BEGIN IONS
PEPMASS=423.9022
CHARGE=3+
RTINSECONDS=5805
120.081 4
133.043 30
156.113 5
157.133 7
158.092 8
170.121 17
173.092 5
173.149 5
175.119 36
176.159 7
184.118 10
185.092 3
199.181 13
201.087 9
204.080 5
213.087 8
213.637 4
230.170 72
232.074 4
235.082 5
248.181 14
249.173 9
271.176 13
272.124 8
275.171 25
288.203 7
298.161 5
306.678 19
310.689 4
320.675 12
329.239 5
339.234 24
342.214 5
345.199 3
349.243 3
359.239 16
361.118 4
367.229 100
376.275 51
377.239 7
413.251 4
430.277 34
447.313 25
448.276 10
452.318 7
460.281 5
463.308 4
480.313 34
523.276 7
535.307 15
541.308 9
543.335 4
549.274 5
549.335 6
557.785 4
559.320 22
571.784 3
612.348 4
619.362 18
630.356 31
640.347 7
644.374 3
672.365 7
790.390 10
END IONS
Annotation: 133.043 = imm(C(cam)); 158.092 = y(1)-NH3+; 173.092 = int. AE-CO; 175.119 = y(1)+; 184.118 = b(1)++; 201.087 = int. AE; 204.080 = int. C[Carbamidomethyl]A-CO; 230.170 = tag ion; 232.074 = int. C[Carbamidomethyl]A; 271.176 = y(2)-NH3+; 272.124 = int. AEA; 288.203 = y(2)+; 306.678 = y(6)-H2O++; 320.675 = b(3)++; 339.234 = a(1)+; 342.214 = y(3)-NH3+; 359.239 = y(3)+; 361.118 = int. C[Carbamidomethyl]AE; 367.229 = b(1)+; 413.251 = y(4)-NH3+; 430.277 = y(4)+; 452.318 = a(2)+; 480.313 = b(2)+; 541.308 = y(5)-H2O+; 559.320 = y(5)+; 612.348 = a(3)+; 630.356 = y(6)+; 640.347 = b(3)+; 790.390 = y(7)+
Best hit: [TMT6plex]-HLC[Carbamidomethyl]AEAALR
ID confidence: 0.99
Mods: a TMT 6/10/11-plex tag on the N-terminus and carbamidomethylation on C3
Chemical formula: C51[13C]4H93N16[15N]O15S
Calculated monoisotopic mass: 1268.6862 Da
Precursor error: -1.1 ppm
Explained intensity: 63%
Bond coverage: 8 of 8
Protein: Proliferation-associated protein 2G4 (PA2G4, Q9UQ80)
Position in protein: 147-155

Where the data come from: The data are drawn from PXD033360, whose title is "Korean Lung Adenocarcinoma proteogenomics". Sample organism: Homo sapiens. Proteolysis: trypsin. Instrument and fragmentation method: Q Exactive, HCD.